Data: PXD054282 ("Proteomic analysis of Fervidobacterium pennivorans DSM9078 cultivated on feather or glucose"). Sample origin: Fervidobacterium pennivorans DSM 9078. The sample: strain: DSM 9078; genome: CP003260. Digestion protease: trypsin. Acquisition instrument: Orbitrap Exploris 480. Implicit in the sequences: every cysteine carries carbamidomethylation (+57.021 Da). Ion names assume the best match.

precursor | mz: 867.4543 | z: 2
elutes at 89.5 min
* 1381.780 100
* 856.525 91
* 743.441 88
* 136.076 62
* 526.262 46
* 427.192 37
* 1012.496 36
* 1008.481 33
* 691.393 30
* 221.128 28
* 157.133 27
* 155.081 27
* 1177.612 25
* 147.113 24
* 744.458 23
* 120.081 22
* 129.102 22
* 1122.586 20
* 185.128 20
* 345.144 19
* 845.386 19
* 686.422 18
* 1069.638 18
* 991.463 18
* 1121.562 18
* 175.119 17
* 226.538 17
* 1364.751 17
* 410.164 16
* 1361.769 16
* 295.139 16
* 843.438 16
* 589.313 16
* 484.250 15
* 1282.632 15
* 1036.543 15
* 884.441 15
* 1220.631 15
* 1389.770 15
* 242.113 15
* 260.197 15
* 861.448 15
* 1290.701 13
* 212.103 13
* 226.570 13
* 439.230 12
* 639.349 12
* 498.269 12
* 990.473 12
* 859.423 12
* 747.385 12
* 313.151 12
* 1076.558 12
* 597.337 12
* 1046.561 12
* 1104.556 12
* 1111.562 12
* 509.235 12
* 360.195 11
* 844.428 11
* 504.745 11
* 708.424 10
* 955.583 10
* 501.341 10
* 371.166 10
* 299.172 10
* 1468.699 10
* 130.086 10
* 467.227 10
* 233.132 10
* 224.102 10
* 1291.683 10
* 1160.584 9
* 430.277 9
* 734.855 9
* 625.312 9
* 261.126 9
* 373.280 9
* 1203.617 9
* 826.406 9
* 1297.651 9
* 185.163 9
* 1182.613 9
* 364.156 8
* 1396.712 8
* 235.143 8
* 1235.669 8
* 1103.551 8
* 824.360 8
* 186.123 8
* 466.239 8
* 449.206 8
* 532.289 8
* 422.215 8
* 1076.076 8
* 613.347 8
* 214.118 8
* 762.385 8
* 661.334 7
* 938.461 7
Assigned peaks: 136.076 is imm. Y, 1008.481 is y8-H2O, 691.393 is b6-NH3, 1177.612 is b10, 345.144 is y2, 1361.769 is a12, 589.313 is b10 2+, 1389.770 is b12, 1290.701 is b11, 212.103 is b2, 439.230 is b4, 639.349 is y10-H2O 2+, 708.424 is b6, 1160.584 is b10-NH3, 1182.613 is y9
Candidate: NPNLIRPGWEIVYY (99%)
PTMs: none | Calculated monoisotopic mass: 1732.8937 Da | Share of listed intensity explained: 17% | Cleavages seen: 7 of 13 | Source protein: 5'-nucleotidase/2',3'-cyclic phosphodiesterase-like hydrolase (Ferpe_1001, H9UC67) | Location: 569-582 | Taxon: Fervidobacterium pennivorans